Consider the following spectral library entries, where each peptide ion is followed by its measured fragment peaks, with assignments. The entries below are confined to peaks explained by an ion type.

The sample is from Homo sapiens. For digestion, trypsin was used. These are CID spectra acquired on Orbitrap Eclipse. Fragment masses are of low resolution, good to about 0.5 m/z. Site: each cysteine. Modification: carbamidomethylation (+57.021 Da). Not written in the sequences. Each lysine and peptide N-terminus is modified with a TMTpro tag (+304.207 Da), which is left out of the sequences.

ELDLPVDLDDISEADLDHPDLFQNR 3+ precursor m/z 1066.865
(434.24 6) = b1,
(513.88 16) = y8++,
(564.33 8) = y4,
(628.08 11) = y10++,
(662.39 46) = b3,
(663.39 10) = b3 M+1,
(677.38 39) = y5,
(678.39 13) = y5 M+1,
(685.34 4) = y11++,
(720.89 11) = y12++,
(775.50 64) = b4,
(776.51 14) = b4 M+1,
(792.42 6) = y6,
(829.10 16) = y14++,
(885.66 25) = y15++,
(889.47 100) = y7,
(890.46 34) = y7 M+1,
(943.20 26) = y16++,
(971.57 18) = b6,
(972.53 9) = b6 M+1,
(1026.52 33) = y8,
(1027.60 17) = y8 M+1,
(1086.66 19) = b7,
(1087.63 9) = b7 M+1,
(1141.63 34) = y9,
(1142.61 11) = y9 M+1,
(1155.77 48) = b18++,
(1199.83 7) = b8,
(1200.79 4) = b8 M+1,
(1212.83 14) = y21++,
(1254.67 11) = y10,
(1255.63 5) = y10 M+1,
(1261.78 46) = b20++,
(1269.34 42) = y22++,
(1314.70 13) = b9,
(1315.76 7) = b9 M+1,
(1326.77 5) = y23++,
(1369.67 12) = y11,
(1370.66 7) = y11 M+1,
(1429.77 21) = b10,
(1430.81 11) = b10 M+1,
(1440.72 9) = y12,
(1441.74 8) = y12 M+1,
(1455.93 6) = b23++,
(1512.98 12) = b24++,
(1542.86 12) = b11,
(1543.75 5) = b11 M+1,
(1569.79 5) = y13,
(1656.78 11) = y14,
(1657.81 9) = y14 M+1,
(1758.89 5) = b13,
(1769.82 4) = y15,
(1944.92 10) = b15,
(1945.99 7) = b15 M+1
Reliability: firm

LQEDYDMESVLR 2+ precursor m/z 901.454
(418.28 25) = b1,
(474.29 23) = y4,
(546.34 9) = b2,
(675.41 13) = b3,
(734.41 100) = y6,
(735.35 17) = y6 M+1,
(790.44 77) = b4,
(892.42 21) = prec-H2O++,
(1012.45 84) = y8,
(1013.58 19) = y8 M+1,
(1068.50 86) = b6,
(1069.60 12) = b6 M+1,
(1127.44 25) = y9,
(1199.66 8) = b7,
(1256.56 20) = y10,
(1257.52 5) = y10 M+1,
(1328.55 30) = b8,
(1366.57 9) = y11-H2O,
(1367.56 12) = y11-NH3,
(1384.53 29) = y11,
(1385.56 15) = y11 M+1,
(1397.60 9) = b9-H2O,
(1398.70 6) = b9-H2O M+1,
(1415.63 6) = b9,
(1497.64 9) = b10-NH3,
(1627.77 12) = b11,
(1628.73 5) = b11 M+1
Reliability: firm